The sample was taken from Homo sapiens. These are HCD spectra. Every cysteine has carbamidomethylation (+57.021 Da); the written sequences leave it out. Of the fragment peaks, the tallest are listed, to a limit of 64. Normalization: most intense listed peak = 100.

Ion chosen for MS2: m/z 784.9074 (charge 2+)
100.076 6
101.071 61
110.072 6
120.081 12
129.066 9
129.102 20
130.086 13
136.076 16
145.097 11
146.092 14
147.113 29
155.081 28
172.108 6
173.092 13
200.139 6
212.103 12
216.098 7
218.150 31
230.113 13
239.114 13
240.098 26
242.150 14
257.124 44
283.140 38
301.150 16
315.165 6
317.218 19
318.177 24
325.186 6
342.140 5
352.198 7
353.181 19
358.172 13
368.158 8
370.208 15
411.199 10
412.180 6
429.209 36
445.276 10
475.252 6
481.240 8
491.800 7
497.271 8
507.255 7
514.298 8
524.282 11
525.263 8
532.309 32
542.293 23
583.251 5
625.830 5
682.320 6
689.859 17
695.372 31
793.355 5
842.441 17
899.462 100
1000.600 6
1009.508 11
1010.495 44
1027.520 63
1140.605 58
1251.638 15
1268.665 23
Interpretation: ATQQLQGFYSQVAK [almost certain, 99%]
PTMs: none
Chemical formula: C70H109N19O22
Calculated monoisotopic mass: 1567.7995 Da
Mass error: +0.5 ppm
Protein match: Inter-alpha-trypsin inhibitor heavy chain H1 (ITIH1, P19827)
Location: 464-477
Protein's organism: Homo sapiens
Precursor neutral mass: 1567.800 Da
Order not fixed by the main ion series: A1-T2
Matched peaks: y8+ (899.462), y9+ (1027.520), immonium Q (101.071), y10+ (1140.605), QQ internal (257.124), y9-NH3+ (1010.495), b3-H2O+ (283.140), b4+ (429.209), y5+ (532.309), y2+ (218.150), y6+ (695.372), y1+ (147.113), b2-H2O+ (155.081), y11+ (1268.665), b5+ (542.293), y1-H2O+ (129.102), y3+ (317.218), y12-H2O++ (689.859), y7+ (842.441), b3+ (301.150), immonium Y (136.076), y11-NH3+ (1251.638), QQL internal (370.208), QL internal (242.150), b2+ (173.092), TQQ internal (358.172), TQ internal (230.113), y1-NH3+ (130.086), TQ-H2O internal (212.103), immonium F (120.081), y9-H2O+ (1009.508), a2+ (145.097), b5-H2O+ (524.282), b4-H2O+ (411.199), y4+ (445.276), GFY internal (368.158), y5-H2O+ (514.298), b5-NH3+ (525.263), SQ internal (216.098), SQV internal (315.165), y2-H2O+ (200.139), b4-NH3+ (412.180), y11-H2O++ (625.830)